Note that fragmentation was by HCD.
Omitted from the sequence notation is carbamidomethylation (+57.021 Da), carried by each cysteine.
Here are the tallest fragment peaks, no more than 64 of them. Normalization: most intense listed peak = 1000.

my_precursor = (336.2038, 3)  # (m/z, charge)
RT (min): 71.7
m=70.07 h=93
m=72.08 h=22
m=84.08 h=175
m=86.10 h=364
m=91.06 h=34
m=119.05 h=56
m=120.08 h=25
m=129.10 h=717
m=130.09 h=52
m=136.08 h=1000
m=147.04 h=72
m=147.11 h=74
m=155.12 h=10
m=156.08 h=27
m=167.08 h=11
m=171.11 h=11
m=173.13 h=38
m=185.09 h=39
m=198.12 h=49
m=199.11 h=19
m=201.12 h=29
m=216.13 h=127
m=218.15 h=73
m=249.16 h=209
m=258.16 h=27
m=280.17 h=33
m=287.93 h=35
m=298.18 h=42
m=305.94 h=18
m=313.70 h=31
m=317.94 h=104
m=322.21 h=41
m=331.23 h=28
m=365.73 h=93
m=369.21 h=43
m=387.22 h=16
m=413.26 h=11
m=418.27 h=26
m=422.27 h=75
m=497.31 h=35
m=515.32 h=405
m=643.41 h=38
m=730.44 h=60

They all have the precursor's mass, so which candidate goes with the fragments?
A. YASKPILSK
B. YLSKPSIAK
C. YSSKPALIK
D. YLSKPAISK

Option B. Ion types: b and y; matched: 2 for A, 11 for B, 2 for C and 9 for D.

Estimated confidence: 99%
Fragment annotation:
70.07  imm P
84.08  imm K-NH3
86.10  imm L/I
129.10  y1-H2O
130.09  y1-NH3
136.08  imm Y
147.11  y1
167.08  PS-H2O internal
185.09  PS internal
198.12  SK-H2O internal
201.12  y2-NH3
216.13  SK internal
218.15  y2
249.16  a2
258.16  y5++
280.17  PSI-H2O internal
298.18  PSI internal
313.70  y6-NH3++
322.21  y6++
331.23  y3
365.73  y7++
369.21  PSIA internal
413.26  y8-H2O++
418.27  y4
422.27  y8++
497.31  y5-H2O
515.32  y5
643.41  y6
730.44  y7